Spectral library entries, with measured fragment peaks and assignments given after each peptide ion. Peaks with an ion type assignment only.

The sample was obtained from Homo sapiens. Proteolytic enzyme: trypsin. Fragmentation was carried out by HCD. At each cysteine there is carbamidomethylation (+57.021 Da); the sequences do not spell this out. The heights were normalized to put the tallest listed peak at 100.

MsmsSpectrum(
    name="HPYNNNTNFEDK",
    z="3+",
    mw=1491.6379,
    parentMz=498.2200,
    peaks=[
    (235.119,100,"b2"),
    (110.072,79,"immonium H"),
    (380.171,75,"b3-H2O"),
    (262.141,74,"y2"),
    (373.172,50,"y3-H2O"),
    (652.293,49,"y5"),
    (538.252,37,"y4"),
    (147.113,35,"y1"),
    (129.102,35,"y1-H2O"),
    (120.081,29,"immonium F"),
    (398.181,27,"b3"),
    (130.086,26,"y1-NH3"),
    (626.271,26,"b5"),
    (753.342,25,"y6"),
    (233.128,25,"int(PY-CO)"),
    (512.227,24,"b4"),
    (608.261,23,"b5-H2O"),
    (136.076,22,"immonium Y"),
    (494.216,20,"b4-H2O"),
    (635.271,17,"y5-NH3"),
    (722.300,15,"b6-H2O"),
    (391.181,14,"y3"),
    (244.129,13,"y2-H2O"),
    (375.167,8,"int(PYN)"),
    (261.125,7,"int(PY)"),
    (740.308,6,"b6"),
    (278.113,6,"int(YN)"),
    (216.098,5,"int(NT)"),
    (277.118,4,"int(FE)"),
    (506.189,4,"int(NFED)"),
    (425.688,4,"y7-NH3(2+)"),
    (249.124,3,"int(FE-CO)")
]
)
Posterior probability: 0.99

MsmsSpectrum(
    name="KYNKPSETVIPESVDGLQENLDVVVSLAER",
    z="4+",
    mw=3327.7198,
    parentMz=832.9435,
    peaks=[
    (674.387,100,"y6"),
    (575.317,90,"y5"),
    (987.555,84,"y9"),
    (773.455,82,"y7"),
    (1160.635,65,"b10"),
    (873.456,53,"b16(2+) iso1"),
    (580.823,49,"b10(2+)"),
    (872.526,43,"y8"),
    (872.948,33,"b16(2+)"),
    (488.287,29,"y4"),
    (524.282,27,"b9(2+)"),
    (375.200,27,"y3"),
    (175.120,25,"y1"),
    (1214.685,25,"y11"),
    (1047.553,24,"b9"),
    (1100.634,20,"y10"),
    (993.515,20,"b18(2+)"),
    (286.178,20,"int(VVS)"),
    (929.492,18,"b17(2+)"),
    (1229.120,17,"b22(2+)"),
    (528.233,17,"int(PESVD)"),
    (1115.048,16,"b20(2+)"),
    (728.390,15,"b13-H2O(2+)")
]
)
Posterior probability: 0.99